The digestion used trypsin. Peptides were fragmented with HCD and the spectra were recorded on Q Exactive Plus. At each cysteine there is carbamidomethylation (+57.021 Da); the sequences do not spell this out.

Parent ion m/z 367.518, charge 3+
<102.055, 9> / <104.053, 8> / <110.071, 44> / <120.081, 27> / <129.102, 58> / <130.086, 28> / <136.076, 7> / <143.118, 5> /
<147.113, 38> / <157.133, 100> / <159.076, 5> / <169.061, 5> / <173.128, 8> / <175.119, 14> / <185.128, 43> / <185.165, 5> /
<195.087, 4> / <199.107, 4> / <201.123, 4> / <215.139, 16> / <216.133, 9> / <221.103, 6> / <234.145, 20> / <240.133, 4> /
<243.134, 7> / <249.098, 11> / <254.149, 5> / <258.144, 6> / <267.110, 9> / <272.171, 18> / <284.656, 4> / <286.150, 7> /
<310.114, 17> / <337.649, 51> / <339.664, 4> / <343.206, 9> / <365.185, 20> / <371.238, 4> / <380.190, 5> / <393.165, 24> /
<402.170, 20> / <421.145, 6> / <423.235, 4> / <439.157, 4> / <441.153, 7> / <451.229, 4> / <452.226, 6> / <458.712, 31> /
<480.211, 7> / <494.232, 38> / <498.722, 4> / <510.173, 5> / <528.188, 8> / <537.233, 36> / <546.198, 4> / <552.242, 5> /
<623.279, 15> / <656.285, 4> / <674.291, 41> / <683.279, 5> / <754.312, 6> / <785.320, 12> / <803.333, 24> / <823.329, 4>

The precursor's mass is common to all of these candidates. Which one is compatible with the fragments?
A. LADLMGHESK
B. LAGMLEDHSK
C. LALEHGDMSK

C fits best. In terms of matched b and y ions, the counts are 5 for A, 5 for B and 12 for C.

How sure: 0.99
Peak labels:
m/z 102.06: imm. E
m/z 104.05: imm. M
m/z 110.07: imm. H
m/z 129.10: y1-18
m/z 130.09: y1-17
m/z 147.11: y1
m/z 157.13: a2
m/z 185.13: b2
m/z 195.09: int HG
m/z 215.14: int LE-28
m/z 216.13: y2-18
m/z 234.15: y2
m/z 243.13: int LE
m/z 249.10: int EH-18
m/z 267.11: int EH
m/z 310.11: int HGD
m/z 337.65: y6(2+)
m/z 365.19: y3
m/z 380.19: int LEH
m/z 393.17: y7-18(2+)
m/z 402.17: y7(2+)
m/z 439.16: int EHGD
m/z 441.15: int HGDM
m/z 451.23: int ALEH
m/z 458.71: y8(2+)
m/z 480.21: y4
m/z 494.23: y9(2+)
m/z 537.23: y5
m/z 656.29: y6-18
m/z 674.29: y6
m/z 785.32: y7-18
m/z 803.33: y7